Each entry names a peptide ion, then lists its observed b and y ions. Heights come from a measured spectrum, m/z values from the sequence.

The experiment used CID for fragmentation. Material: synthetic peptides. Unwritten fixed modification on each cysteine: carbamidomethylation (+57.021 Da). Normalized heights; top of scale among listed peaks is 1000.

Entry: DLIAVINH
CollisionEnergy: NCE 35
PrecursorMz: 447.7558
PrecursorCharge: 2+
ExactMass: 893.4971
ms2:
  - [779.477, 1, "y7"]
  - [739.435, 7, "b7"]
  - [666.393, 482, "y6"]
  - [625.392, 47, "b6"]
  - [553.309, 1000, "y5"]
  - [512.308, 256, "b5"]
  - [482.272, 285, "y4"]
  - [413.239, 200, "b4"]
  - [390.242, 9, "y7^2"]
  - [383.204, 342, "y3"]
  - [342.202, 444, "b3"]
  - [333.700, 169, "y6^2"]
  - [277.158, 1, "y5^2"]
  - [270.120, 48, "y2"]
  - [229.118, 383, "b2"]
  - [156.077, 19, "y1"]

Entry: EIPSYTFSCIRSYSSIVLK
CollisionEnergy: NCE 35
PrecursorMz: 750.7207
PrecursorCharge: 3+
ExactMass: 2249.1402
ms2:
  - [1559.825, 1, "y13"]
  - [1354.646, 9, "b11"]
  - [1198.545, 3, "b10"]
  - [1165.694, 2, "y10"]
  - [1085.461, 3, "b9"]
  - [1061.056, 4, "y18^2"]
  - [1052.610, 3, "y9"]
  - [1052.525, 3, "b18^2"]
  - [1004.514, 1000, "y17^2"]
  - [995.983, 85, "b17^2"]
  - [955.988, 69, "y16^2"]
  - [946.448, 5, "b16^2"]
  - [925.430, 14, "b8"]
  - [896.509, 18, "y8"]
  - [846.390, 17, "b14^2"]
  - [838.398, 13, "b7"]
  - [830.940, 291, "y14^2"]
  - [809.477, 7, "y7"]
  - [780.416, 125, "y13^2"]
  - [721.343, 14, "b12^2"]
  - [706.882, 100, "y12^2"]
  - [691.330, 11, "b6"]
  - [677.827, 10, "b11^2"]
  - [663.366, 19, "y11^2"]
  - [646.413, 33, "y6"]
  - [590.282, 8, "b5"]
  - [583.351, 13, "y10^2"]
  - [559.381, 30, "y5"]
  - [526.809, 29, "y9^2"]
  - [472.349, 4, "y4"]
  - [427.219, 2, "b4"]
  - [359.265, 4, "y3"]
  - [340.187, 5, "b3"]
  - [323.710, 3, "y6^2"]
  - [260.197, 4, "y2"]
  - [243.134, 31, "b2"]

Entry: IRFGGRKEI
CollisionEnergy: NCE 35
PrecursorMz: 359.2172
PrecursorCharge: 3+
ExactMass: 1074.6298
ms2:
  - [815.500, 1, "b7"]
  - [806.452, 1, "y7"]
  - [687.405, 1, "b6"]
  - [659.383, 1, "y6"]
  - [602.362, 1, "y5"]
  - [531.304, 1, "b5"]
  - [481.780, 1000, "y8^2"]
  - [472.775, 122, "b8^2"]
  - [417.261, 11, "b3"]
  - [408.254, 84, "b7^2"]
  - [403.730, 9, "y7^2"]
  - [389.239, 2, "y3"]
  - [344.206, 268, "b6^2"]
  - [330.195, 2, "y6^2"]
  - [301.685, 1, "y5^2"]
  - [273.174, 1, "y4^2"]
  - [270.192, 5, "b2"]
  - [266.156, 1, "b5^2"]
  - [261.145, 1, "y2"]
  - [209.134, 1, "b3^2"]
  - [195.123, 1, "y3^2"]
  - [132.102, 13, "y1"]

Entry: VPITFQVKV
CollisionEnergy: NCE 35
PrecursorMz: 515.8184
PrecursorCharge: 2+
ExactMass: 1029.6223
ms2:
  - [931.561, 58, "y8"]
  - [913.551, 43, "b8"]
  - [834.508, 144, "y7"]
  - [785.456, 136, "b7"]
  - [721.424, 176, "y6"]
  - [686.387, 46, "b6"]
  - [620.377, 70, "y5"]
  - [558.329, 10, "b5"]
  - [473.308, 26, "y4"]
  - [466.284, 1000, "y8^2"]
  - [457.279, 244, "b8^2"]
  - [417.758, 31, "y7^2"]
  - [411.260, 25, "b4"]
  - [361.216, 5, "y6^2"]
  - [345.250, 22, "y3"]
  - [310.213, 38, "b3"]
  - [246.181, 33, "y2"]
  - [237.158, 2, "y4^2"]
  - [197.128, 48, "b2"]

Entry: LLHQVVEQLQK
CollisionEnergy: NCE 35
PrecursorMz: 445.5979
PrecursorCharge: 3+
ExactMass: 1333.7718
ms2:
  - [1060.615, 7, "b9"]
  - [971.552, 4, "y8"]
  - [947.531, 30, "b8"]
  - [843.493, 6, "y7"]
  - [819.472, 32, "b7"]
  - [744.425, 157, "y6"]
  - [690.430, 167, "b6"]
  - [645.357, 1000, "y5"]
  - [611.351, 114, "y10^2"]
  - [594.840, 124, "b10^2"]
  - [591.361, 379, "b5"]
  - [554.809, 149, "y9^2"]
  - [530.811, 106, "b9^2"]
  - [516.314, 290, "y4"]
  - [492.293, 36, "b4"]
  - [486.280, 12, "y8^2"]
  - [422.250, 12, "y7^2"]
  - [410.240, 176, "b7^2"]
  - [388.255, 136, "y3"]
  - [372.716, 117, "y6^2"]
  - [364.234, 68, "b3"]
  - [345.719, 264, "b6^2"]
  - [296.184, 108, "b5^2"]
  - [275.171, 61, "y2"]
  - [258.661, 69, "y4^2"]
  - [246.650, 8, "b4^2"]
  - [227.175, 26, "b2"]
  - [194.631, 1, "y3^2"]
  - [182.621, 1, "b3^2"]
  - [147.113, 52, "y1"]
  - [138.089, 1, "y2^2"]

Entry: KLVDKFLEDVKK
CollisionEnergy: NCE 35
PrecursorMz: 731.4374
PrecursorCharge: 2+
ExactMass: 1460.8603
ms2:
  - [1333.773, 77, "y11"]
  - [1315.762, 147, "b11"]
  - [1220.688, 218, "y10"]
  - [1187.667, 518, "b10"]
  - [1121.620, 219, "y9"]
  - [1088.599, 603, "b9"]
  - [1006.593, 536, "y8"]
  - [973.572, 265, "b8"]
  - [878.498, 437, "y7"]
  - [844.529, 135, "b7"]
  - [731.445, 2, "b6"]
  - [731.430, 2, "y6"]
  - [667.390, 1000, "y11^2"]
  - [658.385, 773, "b11^2"]
  - [618.346, 109, "y5"]
  - [610.848, 155, "y10^2"]
  - [594.337, 170, "b10^2"]
  - [584.377, 189, "b5"]
  - [561.314, 43, "y9^2"]
  - [503.800, 50, "y8^2"]
  - [489.303, 167, "y4"]
  - [487.289, 32, "b8^2"]
  - [456.282, 355, "b4"]
  - [422.768, 5, "b7^2"]
  - [374.276, 247, "y3"]
  - [366.226, 3, "b6^2"]
  - [366.219, 3, "y6^2"]
  - [341.255, 69, "b3"]
  - [275.208, 82, "y2"]
  - [242.186, 23, "b2"]